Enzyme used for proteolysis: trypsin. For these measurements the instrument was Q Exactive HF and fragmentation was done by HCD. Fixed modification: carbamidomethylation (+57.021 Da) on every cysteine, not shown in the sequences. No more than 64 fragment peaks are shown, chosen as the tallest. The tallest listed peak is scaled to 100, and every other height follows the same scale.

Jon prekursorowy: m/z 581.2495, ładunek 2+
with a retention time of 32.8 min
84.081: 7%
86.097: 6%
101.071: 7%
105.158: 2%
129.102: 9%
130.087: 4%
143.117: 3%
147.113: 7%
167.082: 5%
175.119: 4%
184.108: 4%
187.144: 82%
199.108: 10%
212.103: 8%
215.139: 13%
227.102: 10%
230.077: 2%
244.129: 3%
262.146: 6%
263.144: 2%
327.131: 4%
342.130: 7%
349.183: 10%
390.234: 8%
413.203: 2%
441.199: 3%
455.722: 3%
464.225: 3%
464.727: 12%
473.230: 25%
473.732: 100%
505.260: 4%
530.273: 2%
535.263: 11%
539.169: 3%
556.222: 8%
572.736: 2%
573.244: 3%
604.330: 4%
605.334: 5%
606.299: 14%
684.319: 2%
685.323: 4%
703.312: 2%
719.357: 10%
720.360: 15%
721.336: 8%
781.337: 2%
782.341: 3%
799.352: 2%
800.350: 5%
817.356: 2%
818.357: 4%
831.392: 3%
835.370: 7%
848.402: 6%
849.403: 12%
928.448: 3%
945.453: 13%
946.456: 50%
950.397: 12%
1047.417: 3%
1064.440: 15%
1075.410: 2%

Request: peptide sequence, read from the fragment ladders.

The precursor is at m/z 581.2495, its charge is 2+, and its neutral mass is 1160.484 Da.

y series, read from the C-terminus, starting from water plus a proton (19.018):
y1 175.119: +156.101 = R
y3 349.183: +174.064 = perhaps S + S
y4 535.263: +186.080 = W
y5 606.299: +71.036 = A
y7 835.370: +229.071 = perhaps D + N (order unknown)
y8 950.397: +115.027 = D
y9 1064.440: +114.043 = N
From: last y ion; to: whole peptide (MH+); difference: 97.05 = P

Starting from a proton (1.007), the b series reads from the N-terminus:
b2 212.103: +211.096 = perhaps N + P (order unknown)
b3 327.131: +115.028 = D

From these steps alone: PND<gap 229.071>AW<gap 174.064>R.

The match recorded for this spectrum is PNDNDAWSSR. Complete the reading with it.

The gap of 229.071 is ND, calculated 229.070.
The gap of 174.064 is SS, calculated 174.064.
Its calculated mass is 1160.485 Da, and the precursor gives 1160.484.

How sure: 0.99
Matched peaks: y1 (175.119), a2 (184.108), b2 (212.103), b3 (327.131), y3 (349.183), y4 (535.263), b5-NH3 (539.169), parent-NH3^2+ (572.736), y5 (606.299), y6-H2O (703.312), y7-H2O (817.356), y7 (835.370), y8 (950.397), y9-NH3 (1047.417), y9 (1064.440)